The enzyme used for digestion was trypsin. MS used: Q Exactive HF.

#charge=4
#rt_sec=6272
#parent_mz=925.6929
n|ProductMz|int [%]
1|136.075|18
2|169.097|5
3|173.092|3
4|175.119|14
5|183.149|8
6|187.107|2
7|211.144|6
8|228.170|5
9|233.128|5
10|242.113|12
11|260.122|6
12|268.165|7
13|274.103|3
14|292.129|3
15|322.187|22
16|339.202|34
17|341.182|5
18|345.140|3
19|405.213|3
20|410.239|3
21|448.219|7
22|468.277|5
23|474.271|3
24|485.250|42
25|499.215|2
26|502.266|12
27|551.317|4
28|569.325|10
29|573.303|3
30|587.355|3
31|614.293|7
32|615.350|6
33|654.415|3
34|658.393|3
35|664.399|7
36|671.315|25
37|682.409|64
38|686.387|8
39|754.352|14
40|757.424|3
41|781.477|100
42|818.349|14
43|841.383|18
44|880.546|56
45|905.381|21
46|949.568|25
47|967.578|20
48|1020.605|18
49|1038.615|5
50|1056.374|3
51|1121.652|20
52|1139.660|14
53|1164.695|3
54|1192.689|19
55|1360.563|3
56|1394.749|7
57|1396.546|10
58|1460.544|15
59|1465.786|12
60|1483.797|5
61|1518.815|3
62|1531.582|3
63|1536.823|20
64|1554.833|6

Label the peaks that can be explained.
136.075 -> immonium Y; 169.097 -> int. AP; 173.092 -> int. AT; 175.119 -> y1+; 183.149 -> int. PL-CO; 187.107 -> int. VS; 211.144 -> int. PL; 242.113 -> int. SAT-H2O; 260.122 -> int. SAT; 274.103 -> int. ASD; 292.129 -> int. QY; 322.187 -> y2+; 339.202 -> int. PLQ; 345.140 -> int. ASDA; 405.213 -> int. LQY; 410.239 -> int. APLQ; 468.277 -> b1+; 485.250 -> y3+; 502.266 -> int. PLQY; 551.317 -> b2-H2O+; 569.325 -> b2+; 614.293 -> y4+; 615.350 -> int. PLQYL; 654.415 -> a3+; 664.399 -> b3-H2O+; 671.315 -> y5+; 682.409 -> b3+; 686.387 -> int. PLQYLA; 754.352 -> y6-CH4SO+; 781.477 -> b4+; 818.349 -> y6+; 841.383 -> y7-CH4SO+; 880.546 -> b5+; 905.381 -> y7+; 949.568 -> b6-H2O+; 967.578 -> b6+; 1020.605 -> b7-H2O+; 1038.615 -> b7+; 1056.374 -> y8+; 1121.652 -> b8-H2O+; 1139.660 -> b8+; 1192.689 -> b9-H2O+; 1394.749 -> b11-H2O+; 1396.546 -> y12-CH4SO+; 1460.544 -> y12+; 1465.786 -> b12-H2O+; 1483.797 -> b12+; 1531.582 -> y13+; 1536.823 -> b13-H2O+; 1554.833 -> b13+

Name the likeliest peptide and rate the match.
* [+304.2071]-YTIVVSATASDAAPLQYLAPYSGC[+47.9847]SM[+15.9949]GEYFR (90%)